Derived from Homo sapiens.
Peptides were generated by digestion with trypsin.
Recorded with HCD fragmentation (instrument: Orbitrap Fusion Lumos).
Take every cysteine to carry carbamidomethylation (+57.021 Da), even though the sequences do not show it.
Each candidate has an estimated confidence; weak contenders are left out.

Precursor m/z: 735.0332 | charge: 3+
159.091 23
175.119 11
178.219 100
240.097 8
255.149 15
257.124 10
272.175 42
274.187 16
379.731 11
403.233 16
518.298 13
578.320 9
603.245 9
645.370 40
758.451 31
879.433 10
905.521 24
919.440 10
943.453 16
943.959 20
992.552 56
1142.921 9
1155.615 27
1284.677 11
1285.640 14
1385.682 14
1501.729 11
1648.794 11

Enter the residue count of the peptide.
Residue count: 16.

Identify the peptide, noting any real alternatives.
{"WLQQFDTEYSFLK[+114.0429]EVR": "99%"}

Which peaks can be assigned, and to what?
* 992.55 = y7
* 272.18 = a2
* 645.37 = y4
* 758.45 = y5
* 1155.62 = y8
* 905.52 = y6
* 159.09 = immonium W
* 943.96 = y14-NH3++
* 403.23 = y3
* 943.45 = y14-H2O++
* 274.19 = y2
* 379.73 = y5++
* 175.12 = y1
* 919.44 = b7
* 257.12 = QQ internal
* 879.43 = y13-H2O++
* 578.32 = y8++

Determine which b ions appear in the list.
b7.